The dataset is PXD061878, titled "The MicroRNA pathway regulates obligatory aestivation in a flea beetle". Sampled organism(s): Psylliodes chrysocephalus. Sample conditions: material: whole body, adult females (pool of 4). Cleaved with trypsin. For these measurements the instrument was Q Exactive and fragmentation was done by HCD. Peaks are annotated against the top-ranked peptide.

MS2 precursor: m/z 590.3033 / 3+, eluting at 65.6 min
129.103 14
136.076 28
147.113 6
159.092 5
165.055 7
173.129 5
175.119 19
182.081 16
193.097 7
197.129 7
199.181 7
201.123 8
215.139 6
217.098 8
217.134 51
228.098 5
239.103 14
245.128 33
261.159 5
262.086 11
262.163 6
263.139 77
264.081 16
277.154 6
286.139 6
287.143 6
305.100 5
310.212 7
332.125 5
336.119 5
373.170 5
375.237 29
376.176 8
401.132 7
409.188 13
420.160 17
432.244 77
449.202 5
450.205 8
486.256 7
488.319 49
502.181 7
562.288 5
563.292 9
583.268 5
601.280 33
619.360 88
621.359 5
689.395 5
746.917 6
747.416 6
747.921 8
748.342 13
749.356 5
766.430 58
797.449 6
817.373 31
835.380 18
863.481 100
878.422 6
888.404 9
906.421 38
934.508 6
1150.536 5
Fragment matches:
y1	175.119
y3	375.237
y4	488.319
y5	619.360
y6	766.430
y7	863.481
y7++	432.244
y8	934.508
b3	373.170
b4	486.256
b5	601.280
b6	748.342
b7	835.380
b8	906.421
b10	1150.536
b5-H2O	583.268
b7-H2O	817.373
b7-H2O++	409.188
b8-H2O	888.404
a8	878.422
internal TV-CO	173.129
internal LT-H2O	197.129
internal TV	201.123
internal LT	215.139
internal PF-CO	217.134
internal PF	245.128
Possible sequences:
* KEDLDFSAPFMLTVR (almost certain, 99%)
Molecular formula: C80H125N19O24S | Error: +0.9 ppm | Backbone bonds with an ion: 11 of 14 | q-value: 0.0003 | Protein's organism: Psylliodes chrysocephalus | Stretches of unproven order: K1-D3, T13-V14